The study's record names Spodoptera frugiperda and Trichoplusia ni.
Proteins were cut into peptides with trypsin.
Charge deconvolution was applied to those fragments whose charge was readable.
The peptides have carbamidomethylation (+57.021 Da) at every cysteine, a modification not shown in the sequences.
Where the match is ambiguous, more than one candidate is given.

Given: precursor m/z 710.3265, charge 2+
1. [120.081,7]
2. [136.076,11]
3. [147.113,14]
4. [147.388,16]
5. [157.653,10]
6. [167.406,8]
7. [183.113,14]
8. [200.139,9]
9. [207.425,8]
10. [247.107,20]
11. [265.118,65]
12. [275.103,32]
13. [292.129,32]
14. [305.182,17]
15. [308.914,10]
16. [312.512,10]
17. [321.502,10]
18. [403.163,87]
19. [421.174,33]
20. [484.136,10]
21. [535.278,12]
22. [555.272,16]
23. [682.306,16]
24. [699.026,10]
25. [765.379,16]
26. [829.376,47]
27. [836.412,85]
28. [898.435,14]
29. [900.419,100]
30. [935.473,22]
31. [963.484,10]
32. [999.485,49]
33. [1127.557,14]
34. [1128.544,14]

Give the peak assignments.
* 900.419 = y8
* 403.163 = b3-H2O
* 836.412 = y8-CH4SO
* 265.118 = a2
* 999.485 = y9
* 829.376 = y7
* 421.174 = b3
* 292.129 = int YQ
* 275.103 = b2-H2O
* 305.182 = y3
* 555.272 = y10-H2O++
* 765.379 = y7-CH4SO
* 682.306 = y6
* 1127.557 = y10
* 147.113 = y1
* 535.278 = y5
* 136.076 = immonium Y
* 200.139 = y2-H2O
* 120.081 = immonium F

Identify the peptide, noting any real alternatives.
EYQVAFM[Oxidation]ETSAK
Match confidence: 99%

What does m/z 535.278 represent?
The peak at m/z 535.278 comes from y5, that is, the last 5 residues (ETSAK), charge 1+.